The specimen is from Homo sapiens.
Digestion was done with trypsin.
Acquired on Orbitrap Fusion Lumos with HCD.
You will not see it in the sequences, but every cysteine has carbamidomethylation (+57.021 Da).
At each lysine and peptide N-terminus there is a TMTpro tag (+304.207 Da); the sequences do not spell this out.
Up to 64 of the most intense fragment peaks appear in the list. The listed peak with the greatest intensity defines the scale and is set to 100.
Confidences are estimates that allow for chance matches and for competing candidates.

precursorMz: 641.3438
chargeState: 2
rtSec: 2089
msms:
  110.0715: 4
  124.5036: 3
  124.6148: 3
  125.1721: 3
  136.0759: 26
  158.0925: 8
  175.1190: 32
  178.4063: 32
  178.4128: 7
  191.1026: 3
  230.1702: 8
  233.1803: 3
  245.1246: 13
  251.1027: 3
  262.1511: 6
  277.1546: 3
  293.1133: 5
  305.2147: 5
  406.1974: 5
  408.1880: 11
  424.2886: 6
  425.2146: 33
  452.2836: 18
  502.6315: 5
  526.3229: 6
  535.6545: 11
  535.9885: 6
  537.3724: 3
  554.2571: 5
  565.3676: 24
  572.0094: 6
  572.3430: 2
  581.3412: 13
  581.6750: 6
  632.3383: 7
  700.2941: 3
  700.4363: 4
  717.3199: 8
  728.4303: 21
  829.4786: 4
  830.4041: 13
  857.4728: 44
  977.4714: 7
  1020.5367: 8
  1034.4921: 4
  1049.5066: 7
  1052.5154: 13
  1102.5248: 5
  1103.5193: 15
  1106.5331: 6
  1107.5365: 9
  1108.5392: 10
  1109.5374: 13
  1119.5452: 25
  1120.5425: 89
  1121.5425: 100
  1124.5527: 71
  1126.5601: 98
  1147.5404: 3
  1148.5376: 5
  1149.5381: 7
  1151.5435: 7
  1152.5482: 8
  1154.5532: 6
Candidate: FLYEYSR, probability 0.99
Molecular formula: C55[13C]7H89N11[15N]2O16
Bonds covered: 6 of 6
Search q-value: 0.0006
Organism: Bos taurus
Measured neutral mass: 1280.673 Da
Termini: one end was not made by the enzyme
Order taken from the database: none
Explained peaks: imm. Y at 136.0759 | y1-NH3 at 158.0925 | y1 at 175.1190 | y2-NH3 at 245.1246 | y2 at 262.1511 | tag ion at 305.2147 | int(LYE) at 406.1974 | y3-NH3 at 408.1880 | a1 at 424.2886 | y3 at 425.2146 | b1 at 452.2836 | a2 at 537.3724 | y4 at 554.2571 | b2 at 565.3676 | parent-H2O++ at 632.3383 | y5-NH3 at 700.2941 | a3 at 700.4363 | y5 at 717.3199 | b3 at 728.4303 | a4 at 829.4786 | y6 at 830.4041 | b4 at 857.4728 | b5 at 1020.5367